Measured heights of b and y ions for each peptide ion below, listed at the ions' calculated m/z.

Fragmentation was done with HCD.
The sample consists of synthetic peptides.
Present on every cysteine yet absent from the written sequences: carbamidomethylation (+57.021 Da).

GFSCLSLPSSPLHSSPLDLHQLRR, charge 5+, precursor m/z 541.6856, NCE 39
(175.119 0.650) "y1"
(205.097 0.220) "b2"
(292.129 0.080) "b3"
(355.214 0.090) "y5^2"
(411.756 0.890) "y6^2"
(452.160 0.050) "b4"
(469.270 0.060) "y7^2"
(486.936 0.350) "y12^3"
(524.630 0.030) "y13^3"
(525.812 0.030) "y8^2"
(556.981 0.170) "y14^3"
(572.363 0.070) "y4"
(574.338 0.270) "y9^2"
(585.992 0.090) "y15^3"
(615.003 0.040) "y16^3"
(617.854 0.360) "y10^2"
(647.354 0.160) "y17^3"
(652.276 0.030) "b6"
(661.370 1.000) "y11^2"
(729.900 0.660) "y12^2"
(786.442 0.240) "y13^2"
(822.506 0.230) "y6"
(834.968 0.360) "y14^2"
(878.484 0.140) "y15^2"
(922.000 0.120) "y16^2"
(970.527 0.090) "y17^2"
(1147.669 0.080) "y9"

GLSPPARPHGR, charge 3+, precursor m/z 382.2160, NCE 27
(171.113 0.140) "b2"
(175.119 0.060) "y1"
(258.145 0.040) "b3"
(347.199 0.030) "y6^2"
(395.725 0.770) "y7^2"
(444.252 0.620) "y8^2"
(466.252 0.050) "y4"
(487.768 1.000) "y9^2"
(790.443 0.010) "y7"

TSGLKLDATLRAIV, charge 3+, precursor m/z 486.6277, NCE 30
(118.086 0.169) "y1"
(189.087 0.237) "b2"
(231.170 0.034) "y2"
(246.108 0.017) "b3"
(359.193 0.017) "b4"
(372.242 0.034) "y7^2"
(458.309 0.407) "y4"
(550.345 0.203) "y10^2"
(571.393 0.237) "y5"
(578.838 0.085) "b11^2"
(606.887 0.068) "y11^2"
(614.356 0.322) "b12^2"
(635.398 0.373) "y12^2"
(670.898 0.169) "b13^2"
(672.440 0.169) "y6"
(678.914 0.441) "y13^2"
(715.398 0.051) "b7"
(743.477 1.000) "y7"
(786.436 0.051) "b8"
(858.504 0.831) "y8"
(971.588 0.237) "y9"
(1099.683 0.034) "y10"

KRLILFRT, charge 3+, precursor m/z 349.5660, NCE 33
(120.066 0.010) "y1"
(199.647 0.040) "b3^2"
(256.189 0.020) "b4^2"
(268.663 0.020) "y4^2"
(276.167 0.120) "y2"
(285.203 0.050) "b2"
(398.287 0.090) "b3"
(423.235 1.000) "y3"
(459.798 0.140) "y7^2"
(511.371 0.070) "b4"
(536.319 0.750) "y4"
(649.403 0.030) "y5"
(762.487 0.010) "y6"

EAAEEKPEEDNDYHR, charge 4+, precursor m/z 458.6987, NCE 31
(156.593 0.090) "y2^2"
(175.119 0.270) "y1"
(201.087 0.410) "b2"
(238.124 0.290) "y3^2"
(272.124 0.040) "b3"
(295.638 0.070) "y4^2"
(312.178 0.410) "y2"
(352.659 0.150) "y5^2"
(392.164 0.070) "y9^3"
(410.173 0.090) "y6^2"
(434.862 0.080) "y10^3"
(474.694 0.070) "y7^2"
(475.241 0.440) "y3"
(520.890 0.050) "y12^3"
(530.209 0.070) "b5"
(539.215 0.090) "y8^2"
(587.742 1.000) "y9^2"
(590.268 0.290) "y4"
(651.789 0.170) "y10^2"
(704.311 0.240) "y5"
(716.310 0.100) "y11^2"
(819.338 0.210) "y6"
(948.381 0.190) "y7"
(1077.423 0.140) "y8"
(1174.476 0.190) "y9"

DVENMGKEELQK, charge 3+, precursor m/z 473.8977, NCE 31
(147.113 0.421) "y1"
(215.103 0.368) "b2"
(275.171 0.105) "y2"
(387.721 0.026) "y6^2"
(388.255 0.105) "y3"
(416.232 0.158) "y7^2"
(481.752 0.263) "y8^2"
(517.298 0.079) "y4"
(538.774 0.395) "y9^2"
(603.295 1.000) "y10^2"
(646.341 0.290) "y5"
(652.829 0.053) "y11^2"
(774.436 0.053) "y6"
(831.457 0.395) "y7"
(962.498 0.105) "y8"

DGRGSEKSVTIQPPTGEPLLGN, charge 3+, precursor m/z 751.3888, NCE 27
(133.061 0.260) "y1"
(173.056 0.150) "b2"
(190.082 0.220) "y2"
(303.166 0.180) "y3"
(458.728 0.010) "b9^2"
(513.303 0.220) "y5"
(565.794 0.050) "b11^2"
(602.253 0.020) "b6"
(629.823 0.240) "b12^2"
(642.346 0.010) "y6"
(678.349 0.030) "b13^2"
(699.367 0.020) "y7"
(726.876 0.020) "b14^2"
(777.400 0.090) "b15^2"
(805.910 0.080) "b16^2"
(870.432 1.000) "b17^2"
(916.448 0.020) "b9"
(918.958 0.050) "b18^2"
(975.500 0.590) "b19^2"
(994.520 0.140) "y10"
(1032.042 0.170) "b20^2"
(1060.553 0.060) "b21^2"
(1130.580 0.040) "b11"
(1258.639 0.240) "b12"

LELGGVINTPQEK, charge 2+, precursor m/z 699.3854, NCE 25
(147.113 0.050) "y1"
(243.134 1.000) "b2"
(276.155 0.040) "y2"
(356.218 0.200) "b3"
(404.214 0.020) "y3"
(413.239 0.060) "b4"
(415.224 0.020) "y7^2"
(470.261 0.070) "b5"
(493.269 0.020) "y9^2"
(501.267 0.450) "y4"
(521.780 0.020) "y10^2"
(569.329 0.300) "b6"
(578.322 0.730) "y11^2"
(602.314 0.190) "y5"
(642.843 0.060) "y12^2"
(682.413 0.090) "b7"
(716.357 0.500) "y6"
(796.456 0.030) "b8"
(829.441 0.830) "y7"
(897.504 0.070) "b9"
(928.510 0.140) "y8"
(985.531 0.280) "y9"
(1042.553 0.760) "y10"
(1155.637 0.510) "y11"
(1251.658 0.020) "b12"
(1284.679 0.030) "y12"

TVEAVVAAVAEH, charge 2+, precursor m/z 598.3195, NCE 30
(201.123 1.000) "b2"
(330.166 0.850) "b3"
(356.156 0.150) "y3"
(500.271 0.030) "b5"
(526.262 0.240) "y5"
(597.299 0.390) "y6"
(599.340 0.020) "b6"
(866.473 0.290) "y9"
(995.516 0.600) "y10"

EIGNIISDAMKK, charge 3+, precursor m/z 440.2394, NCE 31
(147.113 0.070) "y1"
(239.146 0.030) "y4^2"
(243.134 0.040) "b2"
(275.208 0.170) "y2"
(296.660 0.010) "y5^2"
(340.176 0.150) "y6^2"
(396.718 0.100) "y7^2"
(406.248 0.090) "y3"
(414.198 0.080) "b4"
(453.260 0.040) "y8^2"
(477.285 0.230) "y4"
(527.282 0.070) "b5"
(538.792 0.090) "y10^2"
(592.312 0.160) "y5"
(679.344 1.000) "y6"
(792.428 0.360) "y7"
(905.512 0.050) "y8"